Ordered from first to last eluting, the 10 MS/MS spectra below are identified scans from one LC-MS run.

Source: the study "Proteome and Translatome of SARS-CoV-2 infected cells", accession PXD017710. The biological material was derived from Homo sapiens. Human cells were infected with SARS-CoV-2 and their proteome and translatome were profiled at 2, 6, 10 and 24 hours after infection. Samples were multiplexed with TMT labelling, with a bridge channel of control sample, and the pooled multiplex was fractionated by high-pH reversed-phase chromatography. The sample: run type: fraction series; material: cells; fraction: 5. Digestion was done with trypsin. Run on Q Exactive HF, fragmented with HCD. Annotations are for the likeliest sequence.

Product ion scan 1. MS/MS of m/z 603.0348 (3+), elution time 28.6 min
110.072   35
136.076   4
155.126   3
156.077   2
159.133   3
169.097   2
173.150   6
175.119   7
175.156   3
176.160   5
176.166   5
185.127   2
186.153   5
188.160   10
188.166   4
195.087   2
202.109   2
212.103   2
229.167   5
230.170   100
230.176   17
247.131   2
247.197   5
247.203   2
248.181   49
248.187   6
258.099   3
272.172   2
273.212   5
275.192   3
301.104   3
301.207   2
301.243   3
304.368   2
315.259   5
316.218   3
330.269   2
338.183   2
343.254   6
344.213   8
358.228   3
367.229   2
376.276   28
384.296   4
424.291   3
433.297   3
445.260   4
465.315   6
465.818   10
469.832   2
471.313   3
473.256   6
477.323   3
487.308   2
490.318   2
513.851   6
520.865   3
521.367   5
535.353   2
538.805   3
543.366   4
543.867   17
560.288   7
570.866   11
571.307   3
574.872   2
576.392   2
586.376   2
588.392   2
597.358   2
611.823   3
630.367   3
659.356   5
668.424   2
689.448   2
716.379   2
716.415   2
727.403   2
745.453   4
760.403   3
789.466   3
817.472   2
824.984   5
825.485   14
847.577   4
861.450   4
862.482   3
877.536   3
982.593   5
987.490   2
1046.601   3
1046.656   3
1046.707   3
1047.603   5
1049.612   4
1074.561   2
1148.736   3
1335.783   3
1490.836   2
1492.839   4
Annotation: 230.170 (whole tag), 316.218 (a1), 344.213 (b1), 376.276 (y1), 424.291 (y3++), 445.260 (a2), 465.315 (y4-NH3++), 473.256 (b2), 560.288 (b3), 574.872 (y6++), 597.358 (prec-NH3+++), 659.356 (b4), 716.415 (b9++), 760.403 (b5), 847.577 (y3), 861.450 (b6), 1074.561 (b8), 1148.736 (y6)
Interpretation: [+229.1629]-NESVTTVNK[+229.1629]K[+229.1629]
Confidence: 99%
Modifications: a TMT 6/10/11-plex tag on the N-terminus, a TMT 6/10/11-plex tag on K9 and a TMT 6/10/11-plex tag on K10 | Precursor mass error: +0.3 ppm | Cleavages seen: 9 of 9 | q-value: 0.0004 | Order not fixed by the main ion series: none

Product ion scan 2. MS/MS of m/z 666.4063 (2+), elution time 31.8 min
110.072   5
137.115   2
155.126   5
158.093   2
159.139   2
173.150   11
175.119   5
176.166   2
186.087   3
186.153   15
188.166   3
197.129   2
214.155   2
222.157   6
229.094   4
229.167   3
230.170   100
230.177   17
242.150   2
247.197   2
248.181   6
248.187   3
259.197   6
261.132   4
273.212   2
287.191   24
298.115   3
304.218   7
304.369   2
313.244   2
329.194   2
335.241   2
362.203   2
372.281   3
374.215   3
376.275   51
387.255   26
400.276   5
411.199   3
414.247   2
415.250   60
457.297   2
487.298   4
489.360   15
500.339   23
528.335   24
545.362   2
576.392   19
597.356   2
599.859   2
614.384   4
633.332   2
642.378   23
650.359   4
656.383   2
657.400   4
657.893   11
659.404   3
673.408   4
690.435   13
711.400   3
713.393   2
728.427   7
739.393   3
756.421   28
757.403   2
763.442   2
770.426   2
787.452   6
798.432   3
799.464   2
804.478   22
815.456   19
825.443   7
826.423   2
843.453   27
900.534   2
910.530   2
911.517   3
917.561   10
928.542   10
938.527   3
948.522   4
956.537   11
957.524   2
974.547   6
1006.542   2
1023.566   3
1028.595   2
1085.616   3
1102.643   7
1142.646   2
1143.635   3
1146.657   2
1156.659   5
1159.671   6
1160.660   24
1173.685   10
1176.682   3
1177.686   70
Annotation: 214.155 (internal QI-CO), 229.094 (internal NN), 230.170 (whole tag), 242.150 (internal QI), 259.197 (a1), 287.191 (b1), 376.275 (y1), 387.255 (a2), 415.250 (b2), 489.360 (y2), 500.339 (a3), 528.335 (b3), 576.392 (y3), 614.384 (a4), 642.378 (b4), 657.400 (prec-H2O++), 657.893 (prec-NH3++), 673.408 (y4-NH3), 690.435 (y4), 728.427 (a5), 739.393 (b5-NH3), 756.421 (b5), 787.452 (y5-NH3), 804.478 (y5), 815.456 (a6), 825.443 (b6-H2O), 826.423 (b6-NH3), 843.453 (b6), 900.534 (y6-NH3), 917.561 (y6), 928.542 (a7), 938.527 (b7-H2O), 956.537 (b7), 1028.595 (y7-NH3)
Interpretation: [+229.1629]-GQINNSIK[+229.1629]
Confidence: 99%
Modifications: a TMT 6/10/11-plex tag on the N-terminus and a TMT 6/10/11-plex tag on K8 | Precursor mass error: +0.5 ppm | Cleavages seen: 7 of 7 | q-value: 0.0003 | Order not fixed by the main ion series: none

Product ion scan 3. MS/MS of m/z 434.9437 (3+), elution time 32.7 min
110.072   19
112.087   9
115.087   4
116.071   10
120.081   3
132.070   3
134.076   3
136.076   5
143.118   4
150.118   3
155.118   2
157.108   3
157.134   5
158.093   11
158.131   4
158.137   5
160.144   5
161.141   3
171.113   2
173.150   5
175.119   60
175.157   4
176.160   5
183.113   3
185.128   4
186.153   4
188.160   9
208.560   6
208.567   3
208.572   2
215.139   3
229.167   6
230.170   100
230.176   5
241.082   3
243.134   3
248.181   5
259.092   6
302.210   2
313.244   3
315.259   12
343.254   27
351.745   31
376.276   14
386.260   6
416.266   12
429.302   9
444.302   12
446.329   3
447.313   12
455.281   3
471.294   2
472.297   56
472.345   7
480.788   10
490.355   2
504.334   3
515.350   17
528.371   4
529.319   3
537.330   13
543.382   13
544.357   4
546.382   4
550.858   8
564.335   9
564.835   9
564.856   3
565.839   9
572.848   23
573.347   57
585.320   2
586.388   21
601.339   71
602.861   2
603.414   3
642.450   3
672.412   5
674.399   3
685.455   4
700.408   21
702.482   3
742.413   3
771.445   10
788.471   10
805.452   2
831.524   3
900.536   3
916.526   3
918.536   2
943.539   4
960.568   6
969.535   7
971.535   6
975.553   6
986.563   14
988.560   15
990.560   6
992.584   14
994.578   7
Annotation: 112.087 (R-NH3 immonium), 143.118 (internal VA-CO), 157.108 (y1-H2O), 158.093 (y1-NH3), 171.113 (internal VA), 175.119 (y1), 230.170 (whole tag), 241.082 (internal EE-H2O), 259.092 (internal EE), 302.210 (y3++), 315.259 (a1), 343.254 (b1), 351.745 (y4++), 416.266 (y5++), 429.302 (internal AK[+229.1629]), 444.302 (a2), 472.297 (b2), 480.788 (y6++), 515.350 (y2-NH3), 528.371 (internal VAK[+229.1629]), 564.856 (b6++), 573.347 (a3), 586.388 (y3-NH3), 601.339 (b3), 603.414 (y3), 672.412 (a4), 685.455 (y4-NH3), 700.408 (b4), 702.482 (y4), 771.445 (b5), 831.524 (y5), 943.539 (y6-NH3), 960.568 (y6)
Interpretation: [+229.1629]-LEEVAK[+229.1629]R
Confidence: 99%
Modifications: a TMT 6/10/11-plex tag on the N-terminus and a TMT 6/10/11-plex tag on K6 | Precursor mass error: +1.5 ppm | Cleavages seen: 6 of 6 | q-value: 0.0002 | Order not fixed by the main ion series: none

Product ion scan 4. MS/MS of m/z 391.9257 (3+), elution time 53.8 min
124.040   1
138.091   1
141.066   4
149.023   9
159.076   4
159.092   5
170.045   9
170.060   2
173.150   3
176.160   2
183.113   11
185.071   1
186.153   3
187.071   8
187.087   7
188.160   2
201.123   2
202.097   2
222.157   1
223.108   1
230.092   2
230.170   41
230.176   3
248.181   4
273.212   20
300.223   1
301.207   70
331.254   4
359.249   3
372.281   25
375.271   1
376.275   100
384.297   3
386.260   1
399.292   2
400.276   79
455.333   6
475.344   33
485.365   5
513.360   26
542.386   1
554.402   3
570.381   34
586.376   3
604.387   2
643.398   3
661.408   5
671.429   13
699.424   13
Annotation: 159.076 (internal GE-CO), 187.071 (internal GE), 230.170 (whole tag), 273.212 (a1), 301.207 (b1), 359.249 (y1-NH3), 372.281 (a2), 376.275 (y1), 400.276 (b2), 475.344 (y2), 485.365 (a3), 513.360 (b3), 542.386 (a4), 570.381 (b4), 586.376 (y3-H2O), 604.387 (y3), 643.398 (y4-H2O), 661.408 (y4), 671.429 (a5), 699.424 (b5)
Interpretation: [+229.1629]-AVLGEVK[+229.1629]
Confidence: 99%
Modifications: a TMT 6/10/11-plex tag on the N-terminus and a TMT 6/10/11-plex tag on K7 | Precursor mass error: +1.5 ppm | Cleavages seen: 6 of 6 | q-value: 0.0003 | Order not fixed by the main ion series: none

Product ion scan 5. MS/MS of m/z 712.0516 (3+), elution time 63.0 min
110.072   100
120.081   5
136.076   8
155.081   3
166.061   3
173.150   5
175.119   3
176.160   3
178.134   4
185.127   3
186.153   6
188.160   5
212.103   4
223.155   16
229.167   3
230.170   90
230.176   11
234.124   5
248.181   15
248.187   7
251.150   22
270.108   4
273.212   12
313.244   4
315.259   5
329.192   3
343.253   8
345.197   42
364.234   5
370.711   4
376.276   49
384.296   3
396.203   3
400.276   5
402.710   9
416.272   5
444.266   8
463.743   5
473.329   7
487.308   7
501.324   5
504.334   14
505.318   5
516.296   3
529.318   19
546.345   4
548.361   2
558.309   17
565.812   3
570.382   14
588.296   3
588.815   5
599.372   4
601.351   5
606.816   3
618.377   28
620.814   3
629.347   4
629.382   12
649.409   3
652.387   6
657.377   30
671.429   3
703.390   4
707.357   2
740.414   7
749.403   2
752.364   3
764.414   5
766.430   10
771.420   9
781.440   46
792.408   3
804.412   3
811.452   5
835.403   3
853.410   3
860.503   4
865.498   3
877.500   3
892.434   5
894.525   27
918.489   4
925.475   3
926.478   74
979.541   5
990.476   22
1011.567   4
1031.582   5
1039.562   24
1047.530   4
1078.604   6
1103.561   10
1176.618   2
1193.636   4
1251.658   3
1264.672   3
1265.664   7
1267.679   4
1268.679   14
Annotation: 110.072 (H immonium), 136.076 (Y immonium), 230.170 (whole tag), 315.259 (a1), 343.253 (b1), 364.234 (internal LHL), 376.276 (y1), 400.276 (b2), 487.308 (y2-NH3), 501.324 (a3), 504.334 (y2), 516.296 (y6++), 529.318 (b3), 601.351 (y3-NH3), 618.377 (y3), 620.814 (b9++), 629.382 (a4), 657.377 (b4), 740.414 (b5-CH4SO), 764.414 (y4-NH3), 781.440 (y4), 804.412 (b5), 811.452 (b6-CH4SO), 877.500 (y5-NH3), 894.525 (y5), 926.478 (b7-CH4SO), 990.476 (b7), 1031.582 (y6), 1039.562 (b8-CH4SO), 1103.561 (b8), 1176.618 (b9-CH4SO)
Interpretation: [+229.1629]-LGEQM[+15.9949]ADLHLYNQK[+229.1629]
Confidence: 99%
Modifications: a TMT 6/10/11-plex tag on the N-terminus, oxidation on M5 and a TMT 6/10/11-plex tag on K14 | Precursor mass error: +1.7 ppm | Cleavages seen: 12 of 13 | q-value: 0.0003 | Order not fixed by the main ion series: A6-D7

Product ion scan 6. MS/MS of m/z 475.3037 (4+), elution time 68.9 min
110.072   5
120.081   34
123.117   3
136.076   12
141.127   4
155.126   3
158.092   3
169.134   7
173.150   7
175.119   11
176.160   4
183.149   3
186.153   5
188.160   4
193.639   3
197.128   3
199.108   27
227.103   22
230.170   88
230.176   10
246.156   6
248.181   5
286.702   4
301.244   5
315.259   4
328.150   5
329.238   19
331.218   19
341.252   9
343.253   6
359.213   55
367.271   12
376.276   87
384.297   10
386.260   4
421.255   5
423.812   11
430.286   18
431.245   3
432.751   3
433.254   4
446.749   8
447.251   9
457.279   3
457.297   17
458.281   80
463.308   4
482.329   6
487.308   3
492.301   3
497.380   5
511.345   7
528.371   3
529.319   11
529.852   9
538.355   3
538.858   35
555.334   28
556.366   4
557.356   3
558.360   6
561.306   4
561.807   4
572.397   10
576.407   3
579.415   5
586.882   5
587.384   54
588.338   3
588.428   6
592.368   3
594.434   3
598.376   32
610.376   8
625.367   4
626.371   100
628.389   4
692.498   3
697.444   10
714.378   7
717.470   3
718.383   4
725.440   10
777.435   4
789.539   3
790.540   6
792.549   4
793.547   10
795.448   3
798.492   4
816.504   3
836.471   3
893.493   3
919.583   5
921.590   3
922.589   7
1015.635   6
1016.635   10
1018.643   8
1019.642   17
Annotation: 169.134 (internal VP-CO), 197.128 (internal VP), 199.108 (internal PE-CO), 227.103 (internal PE), 230.170 (whole tag), 328.150 (internal PET), 331.218 (a1), 359.213 (b1), 367.271 (y2++), 376.276 (y1), 423.812 (y3++), 430.286 (a2), 458.281 (b2), 529.852 (y5-H2O++), 538.858 (y5++), 555.334 (b3), 572.397 (internal TLK[+229.1629]), 587.384 (y6++), 598.376 (a4), 626.371 (b4), 697.444 (a5), 725.440 (b5), 798.492 (internal PETLK[+229.1629])
Interpretation: [+229.1629]-EVPAVPETLK[+229.1629]K[+229.1629]
Confidence: 99%
Modifications: a TMT 6/10/11-plex tag on the N-terminus, a TMT 6/10/11-plex tag on K10 and a TMT 6/10/11-plex tag on K11 | Precursor mass error: +0.0 ppm | Cleavages seen: 9 of 10 | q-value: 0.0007 | Order not fixed by the main ion series: E7-T8

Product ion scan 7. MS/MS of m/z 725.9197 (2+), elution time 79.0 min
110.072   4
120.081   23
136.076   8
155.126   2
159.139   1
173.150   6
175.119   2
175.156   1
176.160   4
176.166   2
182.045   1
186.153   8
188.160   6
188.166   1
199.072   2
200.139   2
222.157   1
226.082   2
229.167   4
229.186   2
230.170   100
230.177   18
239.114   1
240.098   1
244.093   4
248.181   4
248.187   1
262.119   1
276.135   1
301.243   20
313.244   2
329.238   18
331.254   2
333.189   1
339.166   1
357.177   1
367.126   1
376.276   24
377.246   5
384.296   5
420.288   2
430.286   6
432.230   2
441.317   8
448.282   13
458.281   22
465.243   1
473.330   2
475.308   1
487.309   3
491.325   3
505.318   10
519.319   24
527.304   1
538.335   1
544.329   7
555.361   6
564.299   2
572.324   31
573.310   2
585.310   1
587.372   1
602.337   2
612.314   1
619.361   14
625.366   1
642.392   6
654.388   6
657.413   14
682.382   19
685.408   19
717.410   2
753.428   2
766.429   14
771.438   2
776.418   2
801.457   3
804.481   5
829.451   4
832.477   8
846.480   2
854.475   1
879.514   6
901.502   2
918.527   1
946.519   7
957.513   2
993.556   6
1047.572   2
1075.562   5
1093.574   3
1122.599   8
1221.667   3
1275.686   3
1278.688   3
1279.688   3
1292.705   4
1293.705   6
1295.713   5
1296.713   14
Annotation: 120.081 (F immonium), 230.170 (whole tag), 301.243 (a1), 329.238 (b1), 339.166 (internal ENL-H2O), 357.177 (internal ENL), 376.276 (y1), 430.286 (a2), 458.281 (b2), 487.309 (y2-H2O), 505.318 (y2), 544.329 (a3), 572.324 (b3), 602.337 (y3-NH3), 619.361 (y3), 657.413 (a4), 685.408 (b4), 717.410 (prec-NH3++), 766.429 (y4), 804.481 (a5), 832.477 (b5), 879.514 (y5), 918.527 (a6), 946.519 (b6), 993.556 (y6), 1047.572 (a7), 1075.562 (b7), 1122.599 (y7)
Interpretation: [+229.1629]-VENLFNEK[+229.1629]
Confidence: 99%
Modifications: a TMT 6/10/11-plex tag on the N-terminus and a TMT 6/10/11-plex tag on K8 | Precursor mass error: +1.0 ppm | Cleavages seen: 7 of 7 | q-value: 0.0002 | Order not fixed by the main ion series: none

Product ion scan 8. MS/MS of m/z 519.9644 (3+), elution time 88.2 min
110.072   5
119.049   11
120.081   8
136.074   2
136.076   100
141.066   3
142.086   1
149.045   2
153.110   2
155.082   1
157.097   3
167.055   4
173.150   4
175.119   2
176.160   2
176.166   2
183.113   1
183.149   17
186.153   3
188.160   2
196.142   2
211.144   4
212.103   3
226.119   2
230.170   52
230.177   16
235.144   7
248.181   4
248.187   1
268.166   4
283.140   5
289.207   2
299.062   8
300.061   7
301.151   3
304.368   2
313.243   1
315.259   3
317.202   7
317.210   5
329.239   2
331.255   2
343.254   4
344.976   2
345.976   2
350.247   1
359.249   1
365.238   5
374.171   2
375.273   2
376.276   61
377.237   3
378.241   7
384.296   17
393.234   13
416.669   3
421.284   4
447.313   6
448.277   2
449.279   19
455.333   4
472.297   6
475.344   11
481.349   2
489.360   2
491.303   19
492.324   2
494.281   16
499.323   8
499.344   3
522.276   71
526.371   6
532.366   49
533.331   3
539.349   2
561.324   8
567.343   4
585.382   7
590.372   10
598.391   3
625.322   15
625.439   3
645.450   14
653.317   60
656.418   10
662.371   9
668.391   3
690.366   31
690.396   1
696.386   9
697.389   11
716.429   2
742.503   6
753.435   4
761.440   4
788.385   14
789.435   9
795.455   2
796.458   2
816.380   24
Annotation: 136.076 (Y immonium), 157.097 (internal GV), 183.149 (internal PL-CO), 211.144 (internal PL), 230.170 (whole tag), 268.166 (internal PLG), 359.249 (y1-NH3), 365.238 (a1), 376.276 (y1), 393.234 (b1), 475.344 (y2), 494.281 (a2), 522.276 (b2), 532.366 (y3), 625.322 (a3), 645.450 (y4), 653.317 (b3), 742.503 (y5), 788.385 (a4), 816.380 (b4)
Interpretation: [+229.1629]-YEMYPLGVK[+229.1629]
Confidence: 99%
Modifications: a TMT 6/10/11-plex tag on the N-terminus and a TMT 6/10/11-plex tag on K9 | Precursor mass error: +2.3 ppm | Cleavages seen: 8 of 8 | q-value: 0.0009 | Order not fixed by the main ion series: none

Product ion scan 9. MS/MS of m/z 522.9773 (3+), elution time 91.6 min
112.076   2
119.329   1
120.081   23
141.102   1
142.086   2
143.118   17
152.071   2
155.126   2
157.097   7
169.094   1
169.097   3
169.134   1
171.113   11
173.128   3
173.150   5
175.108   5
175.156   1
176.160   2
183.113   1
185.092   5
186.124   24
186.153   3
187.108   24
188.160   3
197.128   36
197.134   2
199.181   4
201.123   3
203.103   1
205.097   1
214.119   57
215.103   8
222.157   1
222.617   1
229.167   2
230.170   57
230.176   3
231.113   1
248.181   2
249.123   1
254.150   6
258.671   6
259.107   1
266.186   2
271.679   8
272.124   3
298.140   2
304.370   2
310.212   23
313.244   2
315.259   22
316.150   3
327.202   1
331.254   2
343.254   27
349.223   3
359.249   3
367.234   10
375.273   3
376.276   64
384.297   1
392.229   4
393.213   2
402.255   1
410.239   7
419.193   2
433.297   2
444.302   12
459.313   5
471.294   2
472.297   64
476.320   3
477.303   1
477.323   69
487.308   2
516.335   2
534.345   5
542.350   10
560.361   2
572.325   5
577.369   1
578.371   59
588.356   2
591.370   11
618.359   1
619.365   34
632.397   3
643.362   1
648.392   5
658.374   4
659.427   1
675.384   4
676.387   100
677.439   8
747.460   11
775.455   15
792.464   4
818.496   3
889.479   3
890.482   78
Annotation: 120.081 (F immonium), 157.097 (internal GV), 173.128 (internal VT-CO), 175.108 (internal TT-CO), 183.113 (internal VT-H2O), 185.092 (internal TT-H2O), 187.108 (internal VD-CO), 201.123 (internal VT), 203.103 (internal TT), 205.097 (internal FG), 215.103 (internal VD), 230.170 (whole tag), 272.124 (internal GVD), 298.140 (internal DVT-H2O), 315.259 (a1), 316.150 (internal DVT), 343.254 (b1), 359.249 (y1-NH3), 376.276 (y1), 419.193 (internal FGVD), 444.302 (a2), 459.313 (y2-H2O), 472.297 (b2), 477.323 (y2), 560.361 (y3-H2O), 578.371 (y3), 591.370 (a3), 619.365 (b3), 648.392 (a4), 658.374 (b4-H2O), 659.427 (y4-H2O), 676.387 (b4), 677.439 (y4), 747.460 (a5), 775.455 (b5), 792.464 (y5), 890.482 (b6)
Interpretation: [+229.1629]-IEFGVDVTTK[+229.1629]
Confidence: 99%
Modifications: a TMT 6/10/11-plex tag on the N-terminus and a TMT 6/10/11-plex tag on K10 | Precursor mass error: +1.9 ppm | Cleavages seen: 9 of 9 | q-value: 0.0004 | Order not fixed by the main ion series: none

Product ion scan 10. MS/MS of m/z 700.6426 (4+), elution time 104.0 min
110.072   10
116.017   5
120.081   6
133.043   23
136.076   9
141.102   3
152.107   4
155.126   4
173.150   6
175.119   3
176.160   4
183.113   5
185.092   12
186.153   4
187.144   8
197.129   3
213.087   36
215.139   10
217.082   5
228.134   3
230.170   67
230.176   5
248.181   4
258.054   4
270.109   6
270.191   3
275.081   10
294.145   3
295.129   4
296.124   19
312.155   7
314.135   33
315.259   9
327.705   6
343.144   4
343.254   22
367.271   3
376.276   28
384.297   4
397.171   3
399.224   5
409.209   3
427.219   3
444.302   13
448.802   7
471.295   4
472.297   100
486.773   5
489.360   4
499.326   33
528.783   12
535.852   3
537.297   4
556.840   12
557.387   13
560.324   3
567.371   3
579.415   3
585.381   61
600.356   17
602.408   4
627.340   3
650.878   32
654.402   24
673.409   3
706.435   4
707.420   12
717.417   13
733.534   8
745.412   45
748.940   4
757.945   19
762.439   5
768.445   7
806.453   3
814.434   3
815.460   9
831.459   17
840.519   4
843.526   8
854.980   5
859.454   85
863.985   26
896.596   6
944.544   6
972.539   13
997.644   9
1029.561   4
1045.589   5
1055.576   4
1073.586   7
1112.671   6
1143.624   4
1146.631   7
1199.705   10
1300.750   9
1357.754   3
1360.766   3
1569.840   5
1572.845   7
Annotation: 133.043 (C(cam) immonium), 136.076 (Y immonium), 185.092 (internal PD-CO), 187.144 (internal LT-CO), 197.129 (internal LT-H2O), 213.087 (internal PD), 215.139 (internal LT), 217.082 (internal DT), 228.134 (internal NL), 230.170 (whole tag), 275.081 (internal C[+57.0215]N), 296.124 (internal TPD-H2O), 314.135 (internal TPD), 315.259 (a1), 343.254 (b1), 367.271 (y2++), 376.276 (y1), 427.219 (internal LTPD), 444.302 (a2), 448.802 (y3++), 472.297 (b2), 499.326 (y4++), 556.840 (y5++), 557.387 (a3), 567.371 (b3-H2O), 585.381 (b3), 600.356 (y6++), 650.878 (y7++), 707.420 (y8++), 717.417 (a4), 733.534 (y2), 745.412 (b4), 748.940 (y9-H2O++), 757.945 (y9++), 806.453 (y10-H2O++), 815.460 (y10++), 831.459 (a5), 854.980 (y11-H2O++), 859.454 (b5), 863.985 (y11++), 896.596 (y3), 944.544 (a6), 972.539 (b6), 997.644 (y4), 1045.589 (a7), 1055.576 (b7-H2O), 1073.586 (b7), 1112.671 (y5), 1199.705 (y6), 1300.750 (y7)
Interpretation: [+229.1629]-LEIC[+57.0215]NLTPDTLTSDTYK[+229.1629]K[+229.1629]
Confidence: 99%
Modifications: a TMT 6/10/11-plex tag on the N-terminus, carbamidomethylation on C4, a TMT 6/10/11-plex tag on K17 and a TMT 6/10/11-plex tag on K18 | Precursor mass error: +2.4 ppm | Cleavages seen: 17 of 17 | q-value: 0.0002 | Order not fixed by the main ion series: none